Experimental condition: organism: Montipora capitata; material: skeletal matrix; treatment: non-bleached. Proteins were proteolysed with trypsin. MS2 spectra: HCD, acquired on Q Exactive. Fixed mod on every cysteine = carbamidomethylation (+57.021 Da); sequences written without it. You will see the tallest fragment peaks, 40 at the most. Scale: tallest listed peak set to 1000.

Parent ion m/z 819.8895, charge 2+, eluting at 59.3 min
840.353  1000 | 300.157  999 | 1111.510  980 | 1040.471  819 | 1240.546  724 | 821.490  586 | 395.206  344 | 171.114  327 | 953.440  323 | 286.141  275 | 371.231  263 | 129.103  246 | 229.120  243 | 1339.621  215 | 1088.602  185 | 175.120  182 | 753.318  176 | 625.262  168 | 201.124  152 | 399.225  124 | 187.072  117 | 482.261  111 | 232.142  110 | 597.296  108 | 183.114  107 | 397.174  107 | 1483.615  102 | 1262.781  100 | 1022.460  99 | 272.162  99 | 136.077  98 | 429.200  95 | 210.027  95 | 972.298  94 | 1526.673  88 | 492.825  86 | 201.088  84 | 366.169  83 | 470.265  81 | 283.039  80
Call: LGEVEASLSQDDYGR [firm]
Elemental formula: C68H107N19O28
Calculated monoisotopic mass: 1637.7533 Da
Error: +6.8 ppm
Intensity explained: 79%
Bonds covered: 12 of 14
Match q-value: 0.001
Order taken from the database: L1-G2
Identified fragments:
imm. Y 136.077
b2 171.114
y1 175.120
internal SL-H2O 183.114
internal GE 187.072
internal EA 201.088
internal SL 201.124
internal EV 229.120
y2 232.142
a3 272.162
internal GEV 286.141
b3 300.157
a4 371.231
y3 395.206
b4 399.225
internal EVEA 429.200
y5 625.262
y6 753.318
y7 840.353
y8 953.440
y9-H2O 1022.460
y9 1040.471
y10 1111.510
y11 1240.546
y12 1339.621